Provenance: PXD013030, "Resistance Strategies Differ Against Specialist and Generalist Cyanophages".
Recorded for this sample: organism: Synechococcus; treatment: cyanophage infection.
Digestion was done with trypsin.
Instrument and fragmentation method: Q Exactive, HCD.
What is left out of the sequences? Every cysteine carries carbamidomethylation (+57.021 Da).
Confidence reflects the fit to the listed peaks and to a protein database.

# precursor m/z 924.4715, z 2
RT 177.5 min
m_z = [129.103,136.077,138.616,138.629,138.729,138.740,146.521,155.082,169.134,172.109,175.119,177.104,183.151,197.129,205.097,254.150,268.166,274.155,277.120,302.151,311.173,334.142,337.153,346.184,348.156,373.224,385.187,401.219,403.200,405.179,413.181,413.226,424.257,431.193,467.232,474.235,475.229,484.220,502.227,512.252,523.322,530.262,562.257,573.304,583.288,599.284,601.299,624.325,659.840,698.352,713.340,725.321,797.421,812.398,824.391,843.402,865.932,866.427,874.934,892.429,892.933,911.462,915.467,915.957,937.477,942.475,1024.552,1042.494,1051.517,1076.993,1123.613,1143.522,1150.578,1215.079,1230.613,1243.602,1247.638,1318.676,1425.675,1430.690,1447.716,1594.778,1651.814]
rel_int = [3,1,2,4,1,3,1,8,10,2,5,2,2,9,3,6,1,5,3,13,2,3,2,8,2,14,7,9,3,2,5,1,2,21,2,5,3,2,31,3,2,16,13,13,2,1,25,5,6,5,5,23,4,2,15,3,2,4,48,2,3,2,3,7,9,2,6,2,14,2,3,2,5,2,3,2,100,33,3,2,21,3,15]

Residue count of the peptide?
17 residues.

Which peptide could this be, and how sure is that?
VPGFEAPVNLVYSEGNR
Match confidence: 99%

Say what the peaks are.
immonium Y (136.077) | int(PG) (155.082) | a2 (169.134) | y1 (175.119) | int(GF-CO) (177.104) | b2 (197.129) | int(GF) (205.097) | b3 (254.150) | int(APV) (268.166) | int(FE) (277.120) | int(PGF) (302.151) | int(PVN) (311.173) | int(GFE) (334.142) | y3 (346.184) | int(FEA) (348.156) | a4 (373.224) | b4 (401.219) | int(GFEA) (405.179) | int(PVNL) (424.257) | int(PGFE) (431.193) | y4 (475.229) | int(PGFEA) (502.227) | b5-H2O (512.252) | int(PVNLV) (523.322) | b5 (530.262) | y5 (562.257) | a6 (573.304) | b6-H2O (583.288) | int(PGFEAP) (599.284) | b6 (601.299) | y11 2+ (624.325) | y12 2+ (659.840) | b7 (698.352) | y6 (725.321) | b8 (797.421) | y7 (824.391) | y16-H2O 2+ (865.932) | y16-NH3 2+ (866.427) | y16 2+ (874.934) | b9 (911.462) | p-H2O 2+ (915.467) | p-NH3 2+ (915.957) | y8 (937.477) | b10 (1024.552) | y9 (1051.517) | b11 (1123.613) | y10 (1150.578) | y11-NH3 (1230.613) | y11 (1247.638) | y12 (1318.676) | y13-NH3 (1430.690) | y13 (1447.716) | y14 (1594.778) | y15 (1651.814)

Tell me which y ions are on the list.
y1, y3, y4, y5, y6, y7, y8, y9, y10, y11, y12, y13, y14, y15 and y16.

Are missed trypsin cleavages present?
Missed sites: 0.